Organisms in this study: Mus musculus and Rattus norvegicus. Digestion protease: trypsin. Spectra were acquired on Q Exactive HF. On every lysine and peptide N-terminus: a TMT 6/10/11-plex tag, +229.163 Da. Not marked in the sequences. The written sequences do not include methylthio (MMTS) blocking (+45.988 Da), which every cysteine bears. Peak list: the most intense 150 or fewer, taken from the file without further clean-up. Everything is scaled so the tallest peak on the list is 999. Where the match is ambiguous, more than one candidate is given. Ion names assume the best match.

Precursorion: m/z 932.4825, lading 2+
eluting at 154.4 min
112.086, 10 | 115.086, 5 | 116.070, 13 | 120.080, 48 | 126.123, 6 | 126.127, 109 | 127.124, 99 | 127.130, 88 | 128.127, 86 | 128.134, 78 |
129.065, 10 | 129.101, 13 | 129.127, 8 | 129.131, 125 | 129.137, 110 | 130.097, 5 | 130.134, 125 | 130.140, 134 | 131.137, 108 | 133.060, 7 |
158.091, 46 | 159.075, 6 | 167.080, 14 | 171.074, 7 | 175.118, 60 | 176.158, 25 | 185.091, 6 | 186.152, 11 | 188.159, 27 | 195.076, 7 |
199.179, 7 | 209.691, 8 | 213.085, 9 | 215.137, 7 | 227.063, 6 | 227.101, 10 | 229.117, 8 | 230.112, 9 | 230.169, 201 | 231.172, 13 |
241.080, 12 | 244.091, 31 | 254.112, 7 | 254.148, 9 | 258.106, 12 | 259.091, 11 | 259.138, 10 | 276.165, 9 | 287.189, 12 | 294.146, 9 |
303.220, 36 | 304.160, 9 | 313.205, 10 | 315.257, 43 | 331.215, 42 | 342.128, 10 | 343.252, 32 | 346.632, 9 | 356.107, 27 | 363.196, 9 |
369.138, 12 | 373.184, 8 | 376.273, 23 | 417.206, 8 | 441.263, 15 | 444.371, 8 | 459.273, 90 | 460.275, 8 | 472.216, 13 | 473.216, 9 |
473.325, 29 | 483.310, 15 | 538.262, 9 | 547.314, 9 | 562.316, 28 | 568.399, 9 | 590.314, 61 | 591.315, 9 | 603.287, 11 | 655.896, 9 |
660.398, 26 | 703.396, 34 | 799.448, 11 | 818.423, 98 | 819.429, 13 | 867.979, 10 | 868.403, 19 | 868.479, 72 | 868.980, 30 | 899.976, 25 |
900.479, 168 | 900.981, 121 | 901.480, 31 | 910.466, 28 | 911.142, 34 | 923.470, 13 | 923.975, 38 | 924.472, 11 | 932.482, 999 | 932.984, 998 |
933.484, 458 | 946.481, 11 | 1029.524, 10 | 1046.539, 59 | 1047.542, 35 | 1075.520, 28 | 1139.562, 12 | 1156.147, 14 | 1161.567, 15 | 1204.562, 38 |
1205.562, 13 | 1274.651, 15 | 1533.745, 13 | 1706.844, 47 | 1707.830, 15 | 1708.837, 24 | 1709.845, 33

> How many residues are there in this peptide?
14 residues long.

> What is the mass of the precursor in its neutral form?
The value is 1862.950 Da, the product of (m/z − 1.00728) and 2.

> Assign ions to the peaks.
932.482 precursor++, 932.984 precursor++ iso1, 933.484 precursor++ iso2, 230.169 tag ion, 900.479 y8-H2O, 130.140 reporter ion, 129.131 reporter ion, 130.134 reporter ion, 129.137 reporter ion, 126.127 reporter ion, 131.137 reporter ion, 127.124 reporter ion, 818.423 b5, 459.273 b2, 127.130 reporter ion, 128.127 reporter ion, 128.134 reporter ion, 590.314 b3, 175.118 y1, 1046.539 y9, 158.091 y1-NH3, 331.215 b1, 1204.562 b8, 923.975 precursor-NH3++, 303.220 a1, 1047.542 y9 iso1, 703.396 b4, 244.091 int DQ, 901.480 y8-H2O iso1, 562.316 a3, 1075.520 b7, 660.398 y6, 1274.651 y11, 1161.567 y10, 441.263 b2-H2O, 1205.562 b8 iso1, 1533.745 y13, 923.470 precursor-H2O++, 231.172 tag ion iso1, 819.429 b5 iso1, 258.106 int QE, 241.080 int EE-H2O, 259.091 int EE, 946.481 b6, 924.472 precursor-NH3++ iso1, 1029.524 y9-NH3, 112.086 immonium R-NH3, 259.138 y2-NH3, 591.315 b3 iso1, 230.112 int QE-CO, 276.165 y2, 363.196 y3, 547.314 y5, 229.117 int LD, 417.206 y4-NH3, 460.275 b2 iso1, 129.127 reporter ion, 126.123 reporter ion, 159.075 int AS

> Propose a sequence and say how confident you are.
TQMLDQEELLASTR
How sure: 0.99

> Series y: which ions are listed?
y1, y2, y3, y5, y6, y9, y10, y11 and y13.

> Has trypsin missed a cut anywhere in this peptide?
None were missed.

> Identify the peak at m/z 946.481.
The peak at m/z 946.481 is the ion b6, which here means the first 6 residues (TQMLDQ), charge 1+.

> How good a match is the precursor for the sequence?
-5.7 ppm, based on a calculated m/z of 932.4878.